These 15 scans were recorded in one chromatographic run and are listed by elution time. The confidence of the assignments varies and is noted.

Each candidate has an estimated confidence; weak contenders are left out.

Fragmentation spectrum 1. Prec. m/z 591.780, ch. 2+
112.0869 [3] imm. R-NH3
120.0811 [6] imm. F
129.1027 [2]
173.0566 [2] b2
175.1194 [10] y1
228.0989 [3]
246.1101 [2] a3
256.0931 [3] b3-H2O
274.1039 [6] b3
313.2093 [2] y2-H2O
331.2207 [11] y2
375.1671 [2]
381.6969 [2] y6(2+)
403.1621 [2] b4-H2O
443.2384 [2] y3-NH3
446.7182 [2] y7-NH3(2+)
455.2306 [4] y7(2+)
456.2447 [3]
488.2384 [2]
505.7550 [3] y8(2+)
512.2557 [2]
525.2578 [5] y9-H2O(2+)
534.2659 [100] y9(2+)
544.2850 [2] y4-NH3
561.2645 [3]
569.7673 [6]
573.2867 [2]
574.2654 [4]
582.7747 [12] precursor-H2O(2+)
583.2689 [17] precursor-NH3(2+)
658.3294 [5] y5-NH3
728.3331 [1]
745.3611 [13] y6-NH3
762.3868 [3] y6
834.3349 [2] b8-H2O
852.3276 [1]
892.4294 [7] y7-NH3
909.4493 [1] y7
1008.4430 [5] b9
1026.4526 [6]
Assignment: DGTFSNTERR
Match probability: 0.95
Elemental formula: C47H75N17O19
Intensity explained: 87%
Protein's organism: Methanococcus maripaludis

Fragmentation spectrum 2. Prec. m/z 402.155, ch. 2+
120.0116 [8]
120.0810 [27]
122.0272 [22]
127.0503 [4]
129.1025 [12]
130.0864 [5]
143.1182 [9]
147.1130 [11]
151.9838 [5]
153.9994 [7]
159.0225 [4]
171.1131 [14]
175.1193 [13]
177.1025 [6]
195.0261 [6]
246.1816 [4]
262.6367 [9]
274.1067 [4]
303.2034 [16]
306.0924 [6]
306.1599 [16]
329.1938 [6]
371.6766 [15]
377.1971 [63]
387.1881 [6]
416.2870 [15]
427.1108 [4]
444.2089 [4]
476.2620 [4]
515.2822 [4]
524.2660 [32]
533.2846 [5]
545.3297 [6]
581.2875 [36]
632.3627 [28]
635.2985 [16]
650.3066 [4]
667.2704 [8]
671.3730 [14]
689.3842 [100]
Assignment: unidentified
Seems to contain ions of: LGSEIGVK (2+), giving 147.1130 -> y1, 171.1131 -> b2, 246.1816 -> y2, 303.2034 -> y3, 387.1881 -> b4, 416.2870 -> y4, 545.3297 -> y5, 632.3627 -> y6, 689.3842 -> y7

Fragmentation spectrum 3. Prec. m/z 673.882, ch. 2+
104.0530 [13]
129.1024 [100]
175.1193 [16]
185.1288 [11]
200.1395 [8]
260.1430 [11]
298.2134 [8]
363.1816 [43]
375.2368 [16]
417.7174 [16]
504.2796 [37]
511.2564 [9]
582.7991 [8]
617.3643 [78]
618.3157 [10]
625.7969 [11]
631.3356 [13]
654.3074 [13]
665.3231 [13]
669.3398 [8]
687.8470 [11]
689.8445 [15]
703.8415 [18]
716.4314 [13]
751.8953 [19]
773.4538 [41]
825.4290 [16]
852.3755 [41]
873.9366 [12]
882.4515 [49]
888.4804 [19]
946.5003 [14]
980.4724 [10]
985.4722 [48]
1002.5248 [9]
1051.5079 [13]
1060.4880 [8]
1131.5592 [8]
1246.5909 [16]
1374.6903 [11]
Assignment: unknown

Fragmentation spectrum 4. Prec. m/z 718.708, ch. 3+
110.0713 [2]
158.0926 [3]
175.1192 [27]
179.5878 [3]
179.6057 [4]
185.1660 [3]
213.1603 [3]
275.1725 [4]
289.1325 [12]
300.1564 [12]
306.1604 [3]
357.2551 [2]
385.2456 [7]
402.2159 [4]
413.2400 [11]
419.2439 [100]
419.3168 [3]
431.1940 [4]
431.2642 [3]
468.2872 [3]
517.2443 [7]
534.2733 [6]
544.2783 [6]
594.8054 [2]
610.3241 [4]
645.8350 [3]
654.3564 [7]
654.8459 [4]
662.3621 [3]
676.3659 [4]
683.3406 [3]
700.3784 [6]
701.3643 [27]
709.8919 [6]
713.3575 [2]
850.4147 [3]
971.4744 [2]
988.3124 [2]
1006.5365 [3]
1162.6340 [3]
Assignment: no confident match

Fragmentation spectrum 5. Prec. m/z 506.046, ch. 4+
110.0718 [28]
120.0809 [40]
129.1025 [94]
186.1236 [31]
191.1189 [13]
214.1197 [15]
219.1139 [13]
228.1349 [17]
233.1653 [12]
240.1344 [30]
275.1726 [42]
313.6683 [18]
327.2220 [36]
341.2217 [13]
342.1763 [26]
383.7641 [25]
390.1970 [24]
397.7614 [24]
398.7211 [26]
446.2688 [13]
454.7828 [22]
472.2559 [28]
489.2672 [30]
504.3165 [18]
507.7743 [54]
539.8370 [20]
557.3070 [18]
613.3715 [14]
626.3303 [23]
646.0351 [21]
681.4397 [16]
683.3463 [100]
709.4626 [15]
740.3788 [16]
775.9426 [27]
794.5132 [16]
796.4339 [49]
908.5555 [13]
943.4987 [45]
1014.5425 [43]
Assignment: unknown

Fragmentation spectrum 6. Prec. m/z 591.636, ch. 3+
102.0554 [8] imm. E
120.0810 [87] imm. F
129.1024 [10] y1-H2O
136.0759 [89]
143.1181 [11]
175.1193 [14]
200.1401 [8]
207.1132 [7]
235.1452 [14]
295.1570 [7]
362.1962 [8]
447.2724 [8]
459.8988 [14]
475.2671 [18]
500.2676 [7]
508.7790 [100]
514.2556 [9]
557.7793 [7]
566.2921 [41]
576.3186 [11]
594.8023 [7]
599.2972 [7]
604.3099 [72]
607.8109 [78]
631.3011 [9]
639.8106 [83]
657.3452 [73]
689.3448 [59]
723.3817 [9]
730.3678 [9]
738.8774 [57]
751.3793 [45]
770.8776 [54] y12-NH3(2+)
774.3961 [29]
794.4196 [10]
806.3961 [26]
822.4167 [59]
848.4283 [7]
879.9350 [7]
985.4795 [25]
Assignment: TNEMFKFEEQLKTK
Match probability: 0.45

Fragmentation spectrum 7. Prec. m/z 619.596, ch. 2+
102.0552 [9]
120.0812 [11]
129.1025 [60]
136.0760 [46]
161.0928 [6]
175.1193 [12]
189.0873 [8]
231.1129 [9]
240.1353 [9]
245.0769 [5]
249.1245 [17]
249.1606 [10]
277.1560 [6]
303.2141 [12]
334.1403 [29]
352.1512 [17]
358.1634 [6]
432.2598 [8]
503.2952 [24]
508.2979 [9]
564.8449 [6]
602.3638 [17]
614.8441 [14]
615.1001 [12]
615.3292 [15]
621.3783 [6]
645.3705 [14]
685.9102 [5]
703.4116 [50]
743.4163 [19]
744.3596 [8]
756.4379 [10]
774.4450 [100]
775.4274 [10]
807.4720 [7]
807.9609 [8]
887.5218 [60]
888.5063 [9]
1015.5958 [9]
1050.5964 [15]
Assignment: no reliable match
Seems to contain ions of: TSYLATVSQLR (2+), giving 175.1193 -> y1, 189.0873 -> b2, 352.1512 -> b3, 503.2952 -> y4, 602.3638 -> y5, 703.4116 -> y6, 774.4450 -> y7, 1050.5964 -> y9

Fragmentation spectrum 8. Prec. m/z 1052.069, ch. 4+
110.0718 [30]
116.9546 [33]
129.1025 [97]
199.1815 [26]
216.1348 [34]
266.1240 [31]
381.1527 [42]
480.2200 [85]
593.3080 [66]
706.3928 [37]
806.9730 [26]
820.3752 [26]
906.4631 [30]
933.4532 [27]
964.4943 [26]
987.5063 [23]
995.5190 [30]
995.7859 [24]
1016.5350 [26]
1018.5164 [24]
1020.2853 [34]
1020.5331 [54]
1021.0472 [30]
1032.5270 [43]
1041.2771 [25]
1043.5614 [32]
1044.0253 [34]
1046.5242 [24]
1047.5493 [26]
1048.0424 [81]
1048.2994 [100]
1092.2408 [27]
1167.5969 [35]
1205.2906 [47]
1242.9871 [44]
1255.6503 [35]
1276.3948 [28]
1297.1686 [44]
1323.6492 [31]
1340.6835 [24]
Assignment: unassigned

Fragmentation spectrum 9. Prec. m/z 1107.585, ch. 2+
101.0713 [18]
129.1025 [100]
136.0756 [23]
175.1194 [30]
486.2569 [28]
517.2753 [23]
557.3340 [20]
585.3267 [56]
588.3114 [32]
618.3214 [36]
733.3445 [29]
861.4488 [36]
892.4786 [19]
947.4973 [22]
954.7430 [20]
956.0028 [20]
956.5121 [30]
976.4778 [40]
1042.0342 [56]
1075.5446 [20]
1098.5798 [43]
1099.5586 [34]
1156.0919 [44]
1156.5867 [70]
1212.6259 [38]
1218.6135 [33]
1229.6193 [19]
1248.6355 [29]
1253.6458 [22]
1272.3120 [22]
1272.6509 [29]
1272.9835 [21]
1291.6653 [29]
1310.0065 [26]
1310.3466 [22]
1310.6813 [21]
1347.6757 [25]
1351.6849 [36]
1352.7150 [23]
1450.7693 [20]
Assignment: not identified

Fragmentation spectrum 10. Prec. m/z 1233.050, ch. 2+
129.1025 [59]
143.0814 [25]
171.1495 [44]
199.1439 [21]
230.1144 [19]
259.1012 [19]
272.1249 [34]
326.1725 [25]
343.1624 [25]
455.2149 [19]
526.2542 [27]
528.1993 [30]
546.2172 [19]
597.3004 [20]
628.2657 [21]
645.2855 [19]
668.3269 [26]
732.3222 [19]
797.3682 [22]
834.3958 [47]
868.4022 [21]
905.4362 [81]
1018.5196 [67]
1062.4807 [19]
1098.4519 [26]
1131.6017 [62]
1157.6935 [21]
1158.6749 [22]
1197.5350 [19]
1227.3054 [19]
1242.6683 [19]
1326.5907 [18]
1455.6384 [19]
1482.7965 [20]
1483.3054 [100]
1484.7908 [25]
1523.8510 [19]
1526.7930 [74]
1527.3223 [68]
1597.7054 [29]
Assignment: no confident match

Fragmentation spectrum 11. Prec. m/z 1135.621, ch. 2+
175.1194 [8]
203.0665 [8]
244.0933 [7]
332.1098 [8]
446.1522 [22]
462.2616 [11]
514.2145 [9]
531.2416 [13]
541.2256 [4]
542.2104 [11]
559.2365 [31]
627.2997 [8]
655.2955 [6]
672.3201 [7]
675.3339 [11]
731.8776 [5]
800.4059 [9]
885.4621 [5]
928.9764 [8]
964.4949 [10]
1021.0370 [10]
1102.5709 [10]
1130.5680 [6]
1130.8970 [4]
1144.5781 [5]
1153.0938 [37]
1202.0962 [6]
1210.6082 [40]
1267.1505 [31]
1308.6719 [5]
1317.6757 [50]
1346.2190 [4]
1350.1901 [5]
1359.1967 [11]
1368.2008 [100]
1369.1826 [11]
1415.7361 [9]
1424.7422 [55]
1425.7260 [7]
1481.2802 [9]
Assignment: not identified

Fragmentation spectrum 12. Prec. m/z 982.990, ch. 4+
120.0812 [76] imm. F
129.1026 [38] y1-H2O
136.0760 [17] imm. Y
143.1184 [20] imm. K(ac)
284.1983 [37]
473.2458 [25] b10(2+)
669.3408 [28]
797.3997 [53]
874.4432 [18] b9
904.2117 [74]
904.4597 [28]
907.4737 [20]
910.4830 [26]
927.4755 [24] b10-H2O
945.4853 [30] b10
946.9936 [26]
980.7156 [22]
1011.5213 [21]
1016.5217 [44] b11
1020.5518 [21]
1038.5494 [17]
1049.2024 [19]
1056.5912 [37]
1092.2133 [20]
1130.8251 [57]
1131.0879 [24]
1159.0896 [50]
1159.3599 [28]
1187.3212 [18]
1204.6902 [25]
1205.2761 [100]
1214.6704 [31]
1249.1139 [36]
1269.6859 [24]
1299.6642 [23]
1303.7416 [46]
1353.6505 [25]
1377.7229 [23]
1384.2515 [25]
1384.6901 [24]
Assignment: AGLKEGNFGAAFGNVDEAMLEGFALYGTPEEVVEK[+42.0106]VK
Match probability: 0.30
Alternatives: AGLK[+42.0106]EGNFGAAFGNVDEAMLEGFALYGTPEEVVEKVK (0.15); AGLKEGNFGAAFGNVDEAMLEGFALYGTPEEVVEKVK[+42.0106] (0.10)

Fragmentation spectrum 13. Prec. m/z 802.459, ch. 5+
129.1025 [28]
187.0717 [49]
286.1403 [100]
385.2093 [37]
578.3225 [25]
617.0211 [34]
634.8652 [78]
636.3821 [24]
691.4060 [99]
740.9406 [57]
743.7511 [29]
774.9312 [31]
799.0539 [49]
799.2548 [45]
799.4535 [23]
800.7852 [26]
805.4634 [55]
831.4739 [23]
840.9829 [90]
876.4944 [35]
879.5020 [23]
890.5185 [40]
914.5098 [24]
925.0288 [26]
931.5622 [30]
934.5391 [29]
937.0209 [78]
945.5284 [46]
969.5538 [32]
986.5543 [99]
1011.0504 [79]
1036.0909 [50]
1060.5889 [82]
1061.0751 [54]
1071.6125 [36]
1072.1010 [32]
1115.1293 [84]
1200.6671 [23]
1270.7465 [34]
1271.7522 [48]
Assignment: no reliable match

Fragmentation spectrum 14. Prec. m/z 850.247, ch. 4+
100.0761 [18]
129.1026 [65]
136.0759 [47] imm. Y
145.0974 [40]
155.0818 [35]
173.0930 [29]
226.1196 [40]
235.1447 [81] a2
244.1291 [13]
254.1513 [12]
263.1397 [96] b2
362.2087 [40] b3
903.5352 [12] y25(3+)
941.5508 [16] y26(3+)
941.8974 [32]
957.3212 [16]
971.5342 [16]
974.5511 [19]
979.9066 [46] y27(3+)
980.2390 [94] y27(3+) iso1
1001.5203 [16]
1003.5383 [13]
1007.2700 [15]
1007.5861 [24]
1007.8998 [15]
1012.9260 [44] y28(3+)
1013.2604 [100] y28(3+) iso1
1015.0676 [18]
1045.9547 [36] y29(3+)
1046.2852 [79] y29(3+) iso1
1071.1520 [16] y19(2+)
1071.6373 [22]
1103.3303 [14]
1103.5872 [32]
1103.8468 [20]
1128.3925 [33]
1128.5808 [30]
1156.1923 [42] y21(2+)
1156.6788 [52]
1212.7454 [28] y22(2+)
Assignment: VYVVDNGNILGIISKTDIVRTLSILGIKNNR
Match probability: 0.45
Alternatives: VYVVDNGNILGIISKTDIVRTLSILGLKNNR (0.45)

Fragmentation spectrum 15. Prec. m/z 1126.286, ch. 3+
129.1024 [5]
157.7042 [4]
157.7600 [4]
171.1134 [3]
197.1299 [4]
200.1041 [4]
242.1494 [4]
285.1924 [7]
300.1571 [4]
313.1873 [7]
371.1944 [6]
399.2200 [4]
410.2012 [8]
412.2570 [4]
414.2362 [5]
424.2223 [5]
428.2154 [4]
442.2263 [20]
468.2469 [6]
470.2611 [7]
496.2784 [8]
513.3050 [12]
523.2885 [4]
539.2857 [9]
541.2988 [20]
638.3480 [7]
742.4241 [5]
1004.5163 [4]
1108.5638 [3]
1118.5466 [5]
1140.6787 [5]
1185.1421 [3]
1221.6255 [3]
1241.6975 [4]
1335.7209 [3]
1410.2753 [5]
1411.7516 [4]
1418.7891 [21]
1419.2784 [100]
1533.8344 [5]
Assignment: not identified
Seems to contain ions of: AAGLEVPTSAIAVVAEGSADELKDLVEKLNGLKA (3+), giving 200.1041 -> b3, 313.1873 -> b4, 442.2263 -> b5, 541.2988 -> b6, 638.3480 -> b7

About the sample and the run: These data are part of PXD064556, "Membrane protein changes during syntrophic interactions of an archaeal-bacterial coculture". Species in the dataset: Nitratidesulfovibrio vulgaris str. Hildenborough and Methanococcus maripaludis S2. Sample conditions: treatment: monoculture; material: whole cells; medium: CCMA medium, anaerobic, 37 °C; time: stationary phase. Cleavage enzyme: trypsin. Which instrument and fragmentation? Orbitrap Exploris 480 and HCD.